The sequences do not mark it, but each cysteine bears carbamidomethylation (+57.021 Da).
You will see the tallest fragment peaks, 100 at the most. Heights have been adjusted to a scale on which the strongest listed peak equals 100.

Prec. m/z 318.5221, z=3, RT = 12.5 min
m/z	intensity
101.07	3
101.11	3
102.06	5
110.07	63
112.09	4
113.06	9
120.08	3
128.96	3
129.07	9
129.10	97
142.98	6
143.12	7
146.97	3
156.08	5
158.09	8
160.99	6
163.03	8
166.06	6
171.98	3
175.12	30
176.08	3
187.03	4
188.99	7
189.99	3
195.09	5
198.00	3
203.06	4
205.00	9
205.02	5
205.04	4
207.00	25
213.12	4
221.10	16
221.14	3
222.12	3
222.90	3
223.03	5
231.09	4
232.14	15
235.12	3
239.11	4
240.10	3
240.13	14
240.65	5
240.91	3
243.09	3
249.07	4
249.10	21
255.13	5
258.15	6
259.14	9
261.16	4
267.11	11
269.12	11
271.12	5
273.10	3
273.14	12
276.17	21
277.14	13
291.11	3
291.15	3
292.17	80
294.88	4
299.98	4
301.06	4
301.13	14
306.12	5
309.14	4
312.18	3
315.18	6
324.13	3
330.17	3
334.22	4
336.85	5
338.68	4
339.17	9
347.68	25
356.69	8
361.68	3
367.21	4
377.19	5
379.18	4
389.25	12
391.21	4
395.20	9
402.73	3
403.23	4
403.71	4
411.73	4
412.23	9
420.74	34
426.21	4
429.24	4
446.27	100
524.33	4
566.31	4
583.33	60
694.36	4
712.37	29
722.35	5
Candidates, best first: {"LKEHGLTR": "99%"}
Modified residues: none
Molecular formula: C41H72N14O12
Theoretical neutral mass: 952.5454 Da
Mass error: -1.0 ppm
Intensity explained: 56%
Bond coverage: 7 of 7
Explained peaks: 175.12 = y1; 276.17 = y2; 389.25 = y3; 446.27 = y4; 583.33 = y5; 292.17 = y5++; 712.37 = y6; 356.69 = y6++; 420.74 = y7++; 158.09 = y1-NH3; 259.14 = y2-NH3; 429.24 = y4-NH3; 566.31 = y5-NH3; 694.36 = y6-H2O; 347.68 = y6-H2O++; 411.73 = y7-H2O++; 412.23 = y7-NH3++; 195.09 = int(HG); 239.11 = int(EH-CO); 240.13 = int(KE-H2O); 249.10 = int(EH-H2O); 258.15 = int(KE); 267.11 = int(EH); 306.12 = int(EHG-H2O); 324.13 = int(EHG); 377.19 = int(KEH-H2O); 395.20 = int(KEH); 101.11 = imm(K); 102.06 = imm(E); 110.07 = imm(H); 112.09 = imm(R-NH3)

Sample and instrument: The proteins were cleaved with trypsin. Fragmentation: HCD; instrument: Q Exactive HF.